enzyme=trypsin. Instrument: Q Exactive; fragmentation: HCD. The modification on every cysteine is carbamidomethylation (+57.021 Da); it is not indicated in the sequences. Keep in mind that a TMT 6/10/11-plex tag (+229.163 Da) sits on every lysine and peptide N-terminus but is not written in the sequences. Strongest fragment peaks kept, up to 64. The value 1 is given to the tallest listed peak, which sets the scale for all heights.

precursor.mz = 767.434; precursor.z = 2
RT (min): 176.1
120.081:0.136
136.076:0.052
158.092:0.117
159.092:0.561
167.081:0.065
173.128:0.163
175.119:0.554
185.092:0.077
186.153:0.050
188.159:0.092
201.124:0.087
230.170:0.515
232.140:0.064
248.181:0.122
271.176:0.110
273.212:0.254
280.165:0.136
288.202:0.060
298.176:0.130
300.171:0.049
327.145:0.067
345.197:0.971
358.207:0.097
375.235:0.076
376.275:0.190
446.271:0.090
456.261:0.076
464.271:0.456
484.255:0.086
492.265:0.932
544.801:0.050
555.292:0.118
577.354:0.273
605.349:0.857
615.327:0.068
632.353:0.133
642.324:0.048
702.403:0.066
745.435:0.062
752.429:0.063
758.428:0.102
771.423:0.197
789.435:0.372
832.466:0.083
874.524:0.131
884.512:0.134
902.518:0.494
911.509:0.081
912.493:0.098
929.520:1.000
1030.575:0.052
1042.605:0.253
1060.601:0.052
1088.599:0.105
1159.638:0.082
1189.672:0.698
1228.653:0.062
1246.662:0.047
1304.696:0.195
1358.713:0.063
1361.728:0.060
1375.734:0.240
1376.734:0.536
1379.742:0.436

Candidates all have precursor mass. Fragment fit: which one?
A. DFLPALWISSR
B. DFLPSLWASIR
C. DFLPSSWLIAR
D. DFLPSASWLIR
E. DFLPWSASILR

Answer: B

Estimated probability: 0.99
Labelled peaks: imm F 120.081; y1-NH3 158.092; imm W 159.092; int(PS-H2O) 167.081; int(SL-CO) 173.128; y1 175.119; int(PS) 185.092; int(SL) 201.124; cleaved tag 230.170; y2-NH3 271.176; int(LPS-H2O) 280.165; y2 288.202; int(LPS) 298.176; int(LW) 300.171; b1 345.197; y3-NH3 358.207; y3 375.235; y4 446.271; y8-H2O++ 456.261; a2 464.271; int(PSLW) 484.255; b2 492.265; int(PSLWA) 555.292; a3 577.354; b3 605.349; y5-NH3 615.327; y5 632.353; int(PSLWAS) 642.324; b4 702.403; y6 745.435; precursor-H2O++ 758.428; b5-H2O 771.423; b5 789.435; y7 832.466; a6 874.524; b6-H2O 884.512; b6 902.518; y8-H2O 911.509; y8-NH3 912.493; y8 929.520; y9 1042.605; a7 1060.601; b7 1088.599; b8 1159.638; y10 1189.672; b9-H2O 1228.653; b9 1246.662